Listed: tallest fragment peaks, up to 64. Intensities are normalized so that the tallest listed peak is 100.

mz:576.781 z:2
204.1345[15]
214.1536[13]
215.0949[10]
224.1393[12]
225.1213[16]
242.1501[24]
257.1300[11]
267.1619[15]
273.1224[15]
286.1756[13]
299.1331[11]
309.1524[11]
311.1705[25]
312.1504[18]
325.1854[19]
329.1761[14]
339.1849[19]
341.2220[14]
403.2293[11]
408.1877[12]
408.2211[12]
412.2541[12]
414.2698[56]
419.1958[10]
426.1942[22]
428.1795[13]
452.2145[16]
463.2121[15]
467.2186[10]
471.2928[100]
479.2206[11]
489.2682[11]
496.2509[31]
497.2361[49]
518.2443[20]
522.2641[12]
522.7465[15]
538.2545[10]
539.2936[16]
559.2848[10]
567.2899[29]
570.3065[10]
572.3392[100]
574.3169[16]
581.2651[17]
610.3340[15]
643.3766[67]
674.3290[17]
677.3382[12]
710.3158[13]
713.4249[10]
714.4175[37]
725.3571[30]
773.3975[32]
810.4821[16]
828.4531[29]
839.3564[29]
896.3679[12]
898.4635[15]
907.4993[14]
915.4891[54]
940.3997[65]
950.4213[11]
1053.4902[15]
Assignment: VLTEENEYR (prob. 0.90)
Modifications: none
Chemical formula: C49H77N13O19
Calculated monoisotopic mass: 1151.5459 Da
Cleavages seen: 6 of 8
Residues whose order the peaks leave open: E7-R9
Fragment matches: 467.2186 [y3], 518.2443 [y8-H2O(2+)], 581.2651 [y4], 710.3158 [y5], 839.3564 [y6], 940.3997 [y7], 1053.4902 [y8]

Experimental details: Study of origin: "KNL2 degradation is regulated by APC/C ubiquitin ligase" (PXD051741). The sample was prepared from Arabidopsis thaliana. Sample conditions: extract: IgG bead affinity purification, in-gel tryptic digest. Digestion enzyme: trypsin. The mass spectrometer used for acquisition was maXis.